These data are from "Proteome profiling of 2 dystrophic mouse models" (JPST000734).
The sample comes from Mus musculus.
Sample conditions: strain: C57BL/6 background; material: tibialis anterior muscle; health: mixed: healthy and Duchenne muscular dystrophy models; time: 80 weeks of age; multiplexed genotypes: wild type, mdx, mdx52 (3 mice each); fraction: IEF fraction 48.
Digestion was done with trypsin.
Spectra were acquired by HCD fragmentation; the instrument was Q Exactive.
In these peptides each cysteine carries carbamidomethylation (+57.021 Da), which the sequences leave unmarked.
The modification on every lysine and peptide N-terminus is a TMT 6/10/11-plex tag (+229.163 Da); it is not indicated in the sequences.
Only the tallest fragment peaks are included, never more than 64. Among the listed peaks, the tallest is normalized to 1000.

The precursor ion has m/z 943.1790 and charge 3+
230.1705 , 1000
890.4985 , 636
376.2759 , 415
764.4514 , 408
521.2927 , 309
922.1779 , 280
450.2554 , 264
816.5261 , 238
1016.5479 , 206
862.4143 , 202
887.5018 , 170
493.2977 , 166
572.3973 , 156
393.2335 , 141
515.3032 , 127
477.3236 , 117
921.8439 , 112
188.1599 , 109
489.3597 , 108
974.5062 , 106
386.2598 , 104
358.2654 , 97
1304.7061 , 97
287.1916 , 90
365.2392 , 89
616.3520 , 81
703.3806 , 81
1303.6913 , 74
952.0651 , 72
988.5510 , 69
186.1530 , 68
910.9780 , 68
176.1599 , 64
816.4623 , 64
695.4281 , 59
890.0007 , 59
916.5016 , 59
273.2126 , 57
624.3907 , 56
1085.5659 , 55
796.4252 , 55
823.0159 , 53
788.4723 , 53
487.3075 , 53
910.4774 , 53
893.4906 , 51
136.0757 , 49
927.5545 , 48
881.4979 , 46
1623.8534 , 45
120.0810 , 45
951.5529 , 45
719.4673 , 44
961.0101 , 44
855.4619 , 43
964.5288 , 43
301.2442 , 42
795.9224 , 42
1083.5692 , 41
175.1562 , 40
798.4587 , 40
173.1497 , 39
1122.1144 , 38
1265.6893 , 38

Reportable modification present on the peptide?
Yes. Reportable: oxidation on M16.

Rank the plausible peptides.
YGAPEDEELKTQQPFM(+15.99)LK
Reliability: 99%

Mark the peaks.
120.0810: immonium F; 136.0757: immonium Y; 230.1705: cleaved tag; 358.2654: y(1)-18; 365.2392: a(1); 376.2759: y(1); 393.2335: b(1); 450.2554: b(2); 489.3597: y(2); 493.2977: a(3); 521.2927: b(3); 572.3973: y(3)-64; 719.4673: y(4)-64; 795.9224: b(10)^2; 796.4252: b(10)^2+i; 862.4143: b(6); 910.4774: b(12)^2; 910.9780: b(12)^2+i; 921.8439: parent-64^3; 922.1779: parent-64^3+i; 974.5062: b(13)^2

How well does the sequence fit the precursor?
The deviation from the calculated m/z of 943.1767 is +2.5 ppm.

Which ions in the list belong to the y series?
y1 and y2.